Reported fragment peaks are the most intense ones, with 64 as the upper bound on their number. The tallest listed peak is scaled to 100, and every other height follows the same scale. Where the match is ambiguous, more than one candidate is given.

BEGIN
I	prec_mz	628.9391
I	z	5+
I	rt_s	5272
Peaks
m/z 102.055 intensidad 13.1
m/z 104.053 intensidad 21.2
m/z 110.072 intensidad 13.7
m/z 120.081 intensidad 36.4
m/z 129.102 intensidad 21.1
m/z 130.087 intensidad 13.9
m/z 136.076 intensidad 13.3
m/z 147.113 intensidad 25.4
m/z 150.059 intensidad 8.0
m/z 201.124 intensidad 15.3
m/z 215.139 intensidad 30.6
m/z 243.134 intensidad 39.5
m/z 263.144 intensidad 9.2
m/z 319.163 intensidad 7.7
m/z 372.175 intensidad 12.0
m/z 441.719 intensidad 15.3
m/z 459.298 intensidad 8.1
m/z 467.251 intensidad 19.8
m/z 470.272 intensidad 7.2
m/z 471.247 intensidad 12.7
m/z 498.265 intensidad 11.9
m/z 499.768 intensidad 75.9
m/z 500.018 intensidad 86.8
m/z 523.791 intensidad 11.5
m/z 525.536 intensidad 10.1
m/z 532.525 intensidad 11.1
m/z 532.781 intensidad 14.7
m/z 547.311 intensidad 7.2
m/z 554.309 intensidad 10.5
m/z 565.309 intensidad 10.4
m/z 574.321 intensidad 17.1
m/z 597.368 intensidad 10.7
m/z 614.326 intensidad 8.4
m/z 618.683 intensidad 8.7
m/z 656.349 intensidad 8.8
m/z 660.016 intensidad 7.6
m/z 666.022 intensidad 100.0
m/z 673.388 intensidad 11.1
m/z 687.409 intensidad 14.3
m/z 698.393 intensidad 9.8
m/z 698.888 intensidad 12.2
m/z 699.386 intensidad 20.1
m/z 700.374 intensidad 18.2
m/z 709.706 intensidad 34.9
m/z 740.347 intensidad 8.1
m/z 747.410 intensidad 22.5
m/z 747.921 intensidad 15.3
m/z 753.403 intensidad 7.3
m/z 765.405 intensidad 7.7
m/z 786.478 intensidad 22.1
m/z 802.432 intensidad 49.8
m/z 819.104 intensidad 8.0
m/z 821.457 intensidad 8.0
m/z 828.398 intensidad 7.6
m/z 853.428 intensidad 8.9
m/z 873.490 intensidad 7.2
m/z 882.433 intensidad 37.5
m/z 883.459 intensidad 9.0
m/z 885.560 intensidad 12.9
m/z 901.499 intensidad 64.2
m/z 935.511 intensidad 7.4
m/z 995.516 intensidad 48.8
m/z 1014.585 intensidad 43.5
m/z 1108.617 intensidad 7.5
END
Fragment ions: 147.113 -> y1 +K | 459.298 -> y4 +NVV | 574.321 -> y5 +D | 687.409 -> y6 +L | 802.432 -> y7 +D | 901.499 -> y8 +V | 1014.585 -> y9 +I | 995.516 -> y28 3+ | 470.272 -> b4 | 699.386 -> b7 +GAT | 467.251 -> b9 2+ +PH | 523.791 -> b10 2+ +I | 666.022 -> b19 3+ | 709.706 -> b20 3+ +M | 129.102 -> y1-H2O | 130.087 -> y1-NH3 | 565.309 -> b11-H2O 2+ | 215.139 -> int. IT | 243.134 -> int. EI | 102.055 -> immonium E | 104.053 -> immonium M | 110.072 -> immonium H
Sequences that fit:
- REIAGATPHITAAEGRLHNMIVDLDNVVK, probable, 90%
Formula: C135H226N42O42S
Mass error: +1.0 ppm
Explained intensity: 49%
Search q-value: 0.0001
Source protein: MICOS complex subunit Mic60 (Immt, Q8CAQ8)
Neutral mass: 3139.659 Da

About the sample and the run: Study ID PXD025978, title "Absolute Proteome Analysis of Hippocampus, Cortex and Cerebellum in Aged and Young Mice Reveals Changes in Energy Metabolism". The specimen is from Mus musculus. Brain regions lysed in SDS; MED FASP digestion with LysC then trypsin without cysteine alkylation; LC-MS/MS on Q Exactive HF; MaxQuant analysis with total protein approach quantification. Experimental condition: strain: C57BL/10J; extract: SDS lysate, MED FASP LysC and trypsin digest. Cleaved with trypsin. For these measurements the instrument was Q Exactive HF and fragmentation was done by HCD.